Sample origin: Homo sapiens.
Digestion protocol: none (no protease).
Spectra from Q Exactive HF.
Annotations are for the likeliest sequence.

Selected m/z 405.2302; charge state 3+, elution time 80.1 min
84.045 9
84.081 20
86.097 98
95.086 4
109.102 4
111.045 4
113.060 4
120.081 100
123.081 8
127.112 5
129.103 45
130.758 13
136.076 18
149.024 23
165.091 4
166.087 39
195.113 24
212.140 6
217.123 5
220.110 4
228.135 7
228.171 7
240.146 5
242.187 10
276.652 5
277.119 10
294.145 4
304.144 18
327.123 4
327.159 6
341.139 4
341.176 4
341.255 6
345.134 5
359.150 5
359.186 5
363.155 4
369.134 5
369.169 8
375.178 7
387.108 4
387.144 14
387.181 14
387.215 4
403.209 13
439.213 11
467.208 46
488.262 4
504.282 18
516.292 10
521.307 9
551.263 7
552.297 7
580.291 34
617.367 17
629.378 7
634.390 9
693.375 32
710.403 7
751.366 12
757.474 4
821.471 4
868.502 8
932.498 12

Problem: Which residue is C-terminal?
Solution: Phenylalanine, symbol F.

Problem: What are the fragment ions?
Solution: 166.09 = y1, 294.15 = y2, 521.31 = y4, 634.39 = y5, 304.14 = b2, 467.21 = b3, 580.29 = b4, 693.38 = b5, 821.47 = b6, 277.12 = y2-NH3, 504.28 = y4-NH3, 617.37 = y5-NH3, 240.15 = b2-CH4SO, 403.21 = b3-CH4SO, 629.38 = b5-CH4SO, 757.47 = b6-CH4SO, 516.29 = b8-NH3++, 439.21 = a3, 552.30 = a4, 228.14 = int(VQ), 228.17 = int(KV), 242.19 = int(LK), 341.26 = int(LKV), 84.05 = imm. Q-NH3, 84.08 = imm. K-NH3, 86.10 = imm. L/I, 120.08 = imm. F, 136.08 = imm. Y

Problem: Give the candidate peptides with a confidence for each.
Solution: M(+15.99)RYLLKVQF (confidence 99%)

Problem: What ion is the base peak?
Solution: Identity of m/z 120.081: imm. F - the immonium ion of phenylalanine.

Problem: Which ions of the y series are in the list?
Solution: y1, y2, y4 and y5.

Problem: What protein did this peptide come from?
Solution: Poly [ADP-ribose] polymerase 2 (PARP2, Q9UGN5), residues 569 to 577.

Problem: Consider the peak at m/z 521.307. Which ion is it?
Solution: The peak at m/z 521.307 belongs to y4, i.e. the last 4 residues (KVQF), charge 1+.